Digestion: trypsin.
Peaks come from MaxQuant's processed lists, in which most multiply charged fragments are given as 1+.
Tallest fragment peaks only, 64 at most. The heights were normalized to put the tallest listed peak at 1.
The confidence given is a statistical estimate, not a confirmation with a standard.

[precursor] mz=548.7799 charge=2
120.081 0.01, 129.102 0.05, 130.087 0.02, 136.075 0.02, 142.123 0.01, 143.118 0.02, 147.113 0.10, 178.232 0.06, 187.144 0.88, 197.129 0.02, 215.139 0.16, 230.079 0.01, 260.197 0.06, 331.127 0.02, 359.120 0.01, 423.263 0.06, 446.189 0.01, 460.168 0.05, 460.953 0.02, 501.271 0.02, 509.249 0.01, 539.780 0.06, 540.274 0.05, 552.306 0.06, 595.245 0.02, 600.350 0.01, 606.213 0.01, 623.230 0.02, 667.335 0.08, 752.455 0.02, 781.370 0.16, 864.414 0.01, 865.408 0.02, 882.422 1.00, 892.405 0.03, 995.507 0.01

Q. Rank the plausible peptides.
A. TLTNDEYLK
Est. probability: 99%
Other candidates: none close

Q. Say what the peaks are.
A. 147.113 = y1 | 260.197 = y2 | 423.263 = y3 | 552.306 = y4 | 667.335 = y5 | 781.370 = y6 | 882.422 = y7 | 995.507 = y8 | 215.139 = b2 | 129.102 = y1-H2O | 130.087 = y1-NH3 | 864.414 = y7-H2O | 865.408 = y7-NH3 | 197.129 = b2-H2O | 187.144 = a2 | 539.780 = precursor-H2O++ | 540.274 = precursor-NH3++ | 230.079 = int. ND | 331.127 = int. TND | 359.120 = int. NDE | 460.168 = int. TNDE | 136.075 = immonium Y

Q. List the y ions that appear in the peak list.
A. y1, y2, y3, y4, y5, y6, y7 and y8.

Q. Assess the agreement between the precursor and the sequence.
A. theoretical_mz=548.7797; error=+0.4 ppm.

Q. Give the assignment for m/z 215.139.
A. The signal at m/z 215.139 is annotated b2: the first 2 residues (TL), charge 1+.